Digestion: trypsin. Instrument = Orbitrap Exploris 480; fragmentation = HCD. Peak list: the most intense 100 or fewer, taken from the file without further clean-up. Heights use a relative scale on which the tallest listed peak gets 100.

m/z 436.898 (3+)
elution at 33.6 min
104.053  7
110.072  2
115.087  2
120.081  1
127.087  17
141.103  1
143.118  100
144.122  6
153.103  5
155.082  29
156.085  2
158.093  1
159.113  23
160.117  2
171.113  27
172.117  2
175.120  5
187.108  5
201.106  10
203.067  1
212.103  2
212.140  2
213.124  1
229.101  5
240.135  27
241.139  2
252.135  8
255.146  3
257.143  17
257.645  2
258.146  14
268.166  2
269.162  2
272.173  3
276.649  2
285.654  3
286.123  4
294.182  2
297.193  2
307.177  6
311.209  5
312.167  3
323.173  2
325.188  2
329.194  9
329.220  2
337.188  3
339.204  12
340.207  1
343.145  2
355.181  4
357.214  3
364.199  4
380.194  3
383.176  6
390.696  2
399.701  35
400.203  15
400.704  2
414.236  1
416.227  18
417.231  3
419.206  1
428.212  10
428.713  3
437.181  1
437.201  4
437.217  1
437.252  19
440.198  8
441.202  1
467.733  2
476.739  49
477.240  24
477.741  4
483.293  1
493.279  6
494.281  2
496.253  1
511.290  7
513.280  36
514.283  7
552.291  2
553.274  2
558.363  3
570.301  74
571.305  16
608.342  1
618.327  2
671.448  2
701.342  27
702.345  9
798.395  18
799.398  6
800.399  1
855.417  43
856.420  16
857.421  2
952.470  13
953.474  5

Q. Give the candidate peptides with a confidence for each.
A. GISVPGPMGPSGPR (prob. 99%)

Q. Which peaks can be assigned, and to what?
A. y1 = 175.120, y2 = 272.173, y3 = 329.194, y4 = 416.227, y5 = 513.280, y5^2+ = 257.143, y6 = 570.301, y6^2+ = 285.654, y7 = 701.342, y8 = 798.395, y8^2+ = 399.701, y9 = 855.417, y9^2+ = 428.212, y10 = 952.470, y10^2+ = 476.739, y12^3+ = 380.194, b2 = 171.113, b4 = 357.214, b6 = 511.290, b7 = 608.342, y1-NH3 = 158.093, y2-NH3 = 255.146, y3-NH3 = 312.167, y5-NH3 = 496.253, y6-H2O = 552.291, y6-NH3 = 553.274, y6-H2O^2+ = 276.649, y8-H2O^2+ = 390.696, y9-H2O^2+ = 419.206, y10-H2O^2+ = 467.733, b2-H2O = 153.103, b3-H2O = 240.135, b4-H2O = 339.204, b6-H2O = 493.279, a2 = 143.118, a4 = 329.220, a6 = 483.293, internal-PG-CO = 127.087, internal-PG = 155.082, internal-SV-CO = 159.113, internal-SV = 187.108, internal-PM-CO = 201.106, internal-PM = 229.101, internal-PGP = 252.135, internal-GPM = 286.123, internal-GPMG = 343.145, internal-PGPM = 383.176, internal-PGPMG = 440.198, Imm-M = 104.053, a2 isotope = 144.122, internal-PG isotope = 156.085, internal-SV-CO isotope = 160.117, b2 isotope = 172.117, b3-H2O isotope = 241.139, y5^2+ isotope = 257.645, b4-H2O isotope = 340.207, y8^2+ isotope = 400.203, y8^2+ 2nd isotope = 400.704, y4 isotope = 417.231, y9^2+ isotope = 428.713, internal-PGPMG isotope = 441.202, y10^2+ isotope = 477.240, y10^2+ 2nd isotope = 477.741, b6-H2O isotope = 494.281, y5 isotope = 514.283, y6 isotope = 571.305, y7 isotope = 702.345, y8 isotope = 799.398, y8 2nd isotope = 800.399, y9 isotope = 856.420, y9 2nd isotope = 857.421, y10 isotope = 953.474